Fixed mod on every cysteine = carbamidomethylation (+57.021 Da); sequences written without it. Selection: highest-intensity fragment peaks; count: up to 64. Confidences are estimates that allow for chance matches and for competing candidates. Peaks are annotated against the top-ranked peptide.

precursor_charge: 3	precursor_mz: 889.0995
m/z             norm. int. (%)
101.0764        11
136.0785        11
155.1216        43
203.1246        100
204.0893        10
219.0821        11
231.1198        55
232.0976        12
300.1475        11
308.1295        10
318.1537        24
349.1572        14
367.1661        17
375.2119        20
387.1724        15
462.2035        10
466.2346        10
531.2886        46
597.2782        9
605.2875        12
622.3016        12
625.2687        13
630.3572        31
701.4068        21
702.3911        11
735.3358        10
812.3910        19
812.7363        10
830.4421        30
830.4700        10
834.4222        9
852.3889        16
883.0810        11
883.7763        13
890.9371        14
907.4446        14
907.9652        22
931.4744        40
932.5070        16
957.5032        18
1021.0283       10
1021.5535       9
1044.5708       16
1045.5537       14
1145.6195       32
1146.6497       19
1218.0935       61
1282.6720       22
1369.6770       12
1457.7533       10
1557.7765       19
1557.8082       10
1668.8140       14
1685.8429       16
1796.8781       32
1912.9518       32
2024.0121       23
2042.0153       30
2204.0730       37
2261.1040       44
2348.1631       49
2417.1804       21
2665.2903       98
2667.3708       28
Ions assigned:
Y immonium 136.08
a2 203.12
MS internal 219.08
b2 231.12
b3 318.15
b4-H2O 387.17
b5 462.20
y5 531.29
b6 625.27
y6 630.36
y7 701.41
y8 830.44
y16-H2O^2 834.42
b8 852.39
precursor-H2O^3 883.08
y17^2 907.44
y9 931.47
y19^2 1021.03
y10 1044.57
y11 1145.62
y23^2 1218.09
y12 1282.67
y15 1557.78
y16-NH3 1668.81
y16 1685.84
y17-NH3 1796.88
y18 1912.95
y19-NH3 2024.01
y20 2204.07
y21 2261.10
y22 2348.16
y23-H2O 2417.18
precursor 2665.29
Top hit: VMSSGYQVQQTSSHTLTEAVGVAER - almost certain, 99%
Chemical formula: C111H181N33O41S | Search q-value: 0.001 | From protein: Muc22p (MUC22, A0A922IQH8) | Neutral mass: 2664.277 Da | Order not fixed by the main ion series: V1-M2, T11-S13, G21-R25

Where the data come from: The sample comes from Schistosoma haematobium. Sample conditions: run type: fraction series; strain: Egyptian strain; extract: OFFGEL fraction, trypsin digest; fraction: 9. Enzymatic digestion was performed using trypsin. Mass spectrometer used: TripleTOF 5600.